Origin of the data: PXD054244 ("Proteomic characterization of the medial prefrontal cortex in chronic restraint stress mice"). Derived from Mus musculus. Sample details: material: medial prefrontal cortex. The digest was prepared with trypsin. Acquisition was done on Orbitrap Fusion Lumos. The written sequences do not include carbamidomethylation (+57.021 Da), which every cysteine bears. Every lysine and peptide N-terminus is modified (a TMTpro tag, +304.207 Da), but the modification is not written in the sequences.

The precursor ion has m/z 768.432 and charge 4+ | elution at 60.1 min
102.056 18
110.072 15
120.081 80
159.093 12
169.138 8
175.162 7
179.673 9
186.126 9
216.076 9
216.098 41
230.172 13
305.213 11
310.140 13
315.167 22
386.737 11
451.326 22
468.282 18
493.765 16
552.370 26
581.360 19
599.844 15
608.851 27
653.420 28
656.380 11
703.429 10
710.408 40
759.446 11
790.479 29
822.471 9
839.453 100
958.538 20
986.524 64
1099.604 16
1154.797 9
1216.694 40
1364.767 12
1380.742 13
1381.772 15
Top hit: YLEEFITNITNVLPETVHTTK - 99%
Intensity explained: 77%
Backbone bonds with an ion: 12 of 20
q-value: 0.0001
Protein: Exocyst complex component 6B (Exoc6b, A6H5Z3)
Protein positions: 571-591
Observed mass: 3069.699 Da
Ion assignments: 451.326 [y(1)] | 552.370 [y(2)] | 653.420 [y(3)] | 790.479 [y(4)] | 1216.694 [y(8)] | 608.851 [y(8)^2] | 822.471 [y(12)^2] | 468.282 [b(1)] | 581.360 [b(2)] | 710.408 [b(3)] | 839.453 [b(4)] | 986.524 [b(5)] | 1099.604 [b(6)] | 386.737 [y(4)-H2O^2] | 599.844 [y(8)-H2O^2] | 656.380 [y(9)-H2O^2] | 216.098 [TN internal] | 315.167 [TNV internal] | 102.056 [E immonium] | 110.072 [H immonium] | 120.081 [F immonium]